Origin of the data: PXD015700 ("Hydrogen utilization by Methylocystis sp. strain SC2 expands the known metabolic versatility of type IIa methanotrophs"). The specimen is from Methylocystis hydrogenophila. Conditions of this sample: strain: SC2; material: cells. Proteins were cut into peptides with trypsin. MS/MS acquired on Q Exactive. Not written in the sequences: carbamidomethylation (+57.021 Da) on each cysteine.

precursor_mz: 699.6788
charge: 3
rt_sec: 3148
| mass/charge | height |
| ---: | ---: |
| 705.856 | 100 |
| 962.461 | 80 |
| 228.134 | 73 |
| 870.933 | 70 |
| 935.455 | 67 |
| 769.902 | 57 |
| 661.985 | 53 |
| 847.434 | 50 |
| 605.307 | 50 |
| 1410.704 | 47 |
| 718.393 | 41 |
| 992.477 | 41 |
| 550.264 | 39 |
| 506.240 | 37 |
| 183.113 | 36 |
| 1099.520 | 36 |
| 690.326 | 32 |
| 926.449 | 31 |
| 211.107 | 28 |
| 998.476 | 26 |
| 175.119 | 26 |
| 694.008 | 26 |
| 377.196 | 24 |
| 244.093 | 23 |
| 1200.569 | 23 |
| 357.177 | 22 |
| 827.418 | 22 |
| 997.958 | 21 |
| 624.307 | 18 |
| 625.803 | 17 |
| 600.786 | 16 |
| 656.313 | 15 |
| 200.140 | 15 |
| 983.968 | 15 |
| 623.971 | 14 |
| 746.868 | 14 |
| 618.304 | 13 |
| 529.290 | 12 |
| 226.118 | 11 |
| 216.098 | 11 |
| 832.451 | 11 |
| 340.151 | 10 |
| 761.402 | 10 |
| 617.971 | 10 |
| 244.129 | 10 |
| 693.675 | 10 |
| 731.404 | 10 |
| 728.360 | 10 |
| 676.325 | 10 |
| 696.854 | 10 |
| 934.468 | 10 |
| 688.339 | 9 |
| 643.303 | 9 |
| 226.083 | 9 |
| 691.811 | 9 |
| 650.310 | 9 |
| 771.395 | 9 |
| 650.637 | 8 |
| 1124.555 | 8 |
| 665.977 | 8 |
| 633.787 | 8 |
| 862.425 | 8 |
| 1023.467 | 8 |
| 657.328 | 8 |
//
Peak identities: y1 +R 175.119, y3 +AM 377.196, y4 +E 506.240, y5 +V 605.307, y6 +L 718.393, y7 +E 847.434, y8 +D 962.461, y9 +H 1099.520, y9++ 550.264, y10 +T 1200.569, y10++ 600.786, y11++ +L 657.328, y12 +P 1410.704, y12++ 705.856, y13++ +K 769.902, y14++ +D 827.418, y15++ +S 870.933, y16++ +E 935.455, y16+++ 623.971, y17++ +N 992.477, y17+++ 661.985, b2 +LN 228.134, b3 +E 357.177, b11++ 625.803, b12++ +E 690.326, b13++ +L 746.868, y12-H2O++ 696.854, y15-NH3++ 862.425, y16-H2O++ 926.449, y17-NH3++ 983.968, b2-NH3 211.107, b3-NH3 340.151, a2 200.140, parent-H2O+++ 693.675, parent-NH3+++ 694.008, int(NE-CO) 216.098, int(NE-H2O) 226.083, int(NE) 244.093, int(DK) 244.129, y16+++ 13C 624.307
Plausible peptides:
1) LNESDKPLTHDELVEAMR, 0.99
Molecular formula: C88H145N25O32S
Precursor mass error: -3.0 ppm
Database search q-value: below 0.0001